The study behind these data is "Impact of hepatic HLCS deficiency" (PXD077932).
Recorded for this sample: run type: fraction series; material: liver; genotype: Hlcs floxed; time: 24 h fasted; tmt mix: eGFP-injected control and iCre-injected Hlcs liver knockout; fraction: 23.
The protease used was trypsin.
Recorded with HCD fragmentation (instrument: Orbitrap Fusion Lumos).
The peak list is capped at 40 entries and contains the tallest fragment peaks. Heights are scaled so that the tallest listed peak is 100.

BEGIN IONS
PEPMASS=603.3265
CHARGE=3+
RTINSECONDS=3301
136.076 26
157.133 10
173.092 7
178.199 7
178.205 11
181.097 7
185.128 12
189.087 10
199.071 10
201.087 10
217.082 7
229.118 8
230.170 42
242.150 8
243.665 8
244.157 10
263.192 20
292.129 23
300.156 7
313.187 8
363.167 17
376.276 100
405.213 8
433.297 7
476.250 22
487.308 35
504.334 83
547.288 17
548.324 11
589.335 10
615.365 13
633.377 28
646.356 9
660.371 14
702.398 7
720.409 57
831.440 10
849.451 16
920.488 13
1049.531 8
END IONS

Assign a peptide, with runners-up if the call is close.
1. IAYQLAVEAESEQK[TMT6plex] [0.99]

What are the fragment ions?
y1 376.276, y2 504.334, y3 633.377, y4 720.409, y5 849.451, y6 920.488, y7 1049.531, b2 185.128, b4 476.250, b5 589.335, b6 660.371, y2-NH3 487.308, y2-NH3^2+ 244.157, y3-H2O 615.365, y4-H2O 702.398, y5-H2O 831.440, a2 157.133, internal-EA-CO 173.092, internal-ES-CO 189.087, internal-ES-H2O 199.071, internal-EA 201.087, internal-ES 217.082, internal-VE 229.118, internal-QL 242.150, internal-YQ 292.129, internal-AVE 300.156, internal-QLA 313.187, internal-AYQ 363.167, internal-YQL 405.213, immonium Y 136.076, intact tag 230.170